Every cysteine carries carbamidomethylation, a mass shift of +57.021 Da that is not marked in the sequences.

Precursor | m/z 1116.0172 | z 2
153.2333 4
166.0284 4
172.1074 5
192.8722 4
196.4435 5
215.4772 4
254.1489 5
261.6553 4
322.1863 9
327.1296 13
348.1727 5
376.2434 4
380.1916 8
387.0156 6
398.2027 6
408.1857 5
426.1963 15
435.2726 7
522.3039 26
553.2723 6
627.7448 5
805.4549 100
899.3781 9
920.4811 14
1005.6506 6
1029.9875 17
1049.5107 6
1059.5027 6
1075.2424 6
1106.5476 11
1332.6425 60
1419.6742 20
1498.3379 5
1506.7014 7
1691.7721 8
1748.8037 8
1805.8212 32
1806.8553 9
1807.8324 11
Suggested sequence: DGPGVGGGQSSPEGEDPSVSLFR (99%)
Monoisotopic mass: 2230.0138 Da | Bond coverage: 15 of 22 | Protein match: N-acyl-aliphatic-L-amino acid amidohydrolase (ACY1, A0A671YCV1) | Precursor neutral mass: 2230.020 Da | Order taken from the database: D1-G2, P3-G4, G8-Q9, P12-E13, P17-V19, F22-R23
Explained peaks:
m/z 322.1863: y2
m/z 435.2726: y3
m/z 522.3039: y4
m/z 805.4549: y7
m/z 920.4811: y8
m/z 1049.5107: y9
m/z 1106.5476: y10
m/z 1332.6425: y12
m/z 1419.6742: y13
m/z 1506.7014: y14
m/z 1691.7721: y16
m/z 1748.8037: y17
m/z 1805.8212: y18
m/z 1029.9875: y21++
m/z 327.1296: b4
m/z 426.1963: b5
m/z 899.3781: b11
m/z 408.1857: b5-H2O
m/z 398.2027: a5
m/z 254.1489: PGV internal

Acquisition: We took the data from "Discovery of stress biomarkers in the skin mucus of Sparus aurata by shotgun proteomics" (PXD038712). The sample was obtained from Sparus aurata. Sample details: material: skin mucus; treatment: hypoxia. Cleaved with trypsin. The mass spectrometer used for acquisition was Q Exactive.